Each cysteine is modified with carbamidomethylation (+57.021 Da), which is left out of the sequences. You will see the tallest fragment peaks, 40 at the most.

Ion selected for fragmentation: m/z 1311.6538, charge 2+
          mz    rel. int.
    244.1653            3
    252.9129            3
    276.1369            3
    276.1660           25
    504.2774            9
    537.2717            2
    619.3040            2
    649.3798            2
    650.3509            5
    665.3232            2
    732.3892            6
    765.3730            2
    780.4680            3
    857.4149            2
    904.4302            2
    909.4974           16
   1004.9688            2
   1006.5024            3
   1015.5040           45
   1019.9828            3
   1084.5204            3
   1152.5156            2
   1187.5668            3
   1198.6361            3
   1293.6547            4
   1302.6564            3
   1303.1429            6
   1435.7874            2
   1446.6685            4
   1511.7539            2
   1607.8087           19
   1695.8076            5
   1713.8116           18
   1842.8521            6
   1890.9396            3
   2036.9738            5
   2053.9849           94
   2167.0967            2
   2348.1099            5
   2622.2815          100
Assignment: VKVEGPGIEPGICVGDPADIDIDTR
Match probability: 0.90
Chemical formula: C112H184N30O40S | Calculated mass: 2621.3007 Da | Precursor error: -2.9 ppm | Protein match: Calponin-homology (CH) domain-containing protein (NEMVEDRAFT_v1g239614, A7RNL3) | Taxon: Nematostella vectensis | Order taken from the database: V1-I8, P10-I12, C13-V14, G15-D16, P17-D19, I22-D23, T24-R25
Ion assignments:
  1015.5040 y9
  276.1660 y2
  1607.8087 b16
  1713.8116 y16
  909.4974 b9
  504.2774 y4
  1842.8521 y17
  732.3892 y6
  1303.1429 parent-NH3(2+)
  650.3509 b7-NH3
  1695.8076 y16-H2O
  1446.6685 y13
  780.4680 b8
  1187.5668 y11
  1890.9396 b19
  1302.6564 parent-H2O(2+)
  857.4149 y16(2+)
  619.3040 y5

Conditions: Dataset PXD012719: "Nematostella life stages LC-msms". Sample from Nematostella vectensis. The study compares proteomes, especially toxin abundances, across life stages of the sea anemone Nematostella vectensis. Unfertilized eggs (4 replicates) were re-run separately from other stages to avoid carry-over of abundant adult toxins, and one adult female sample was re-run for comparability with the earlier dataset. The proteins were cleaved with trypsin. Data were collected on Q Exactive. These are deconvoluted peaks, so an ion of higher charge, the precursor included, can appear at its 1+ m/z.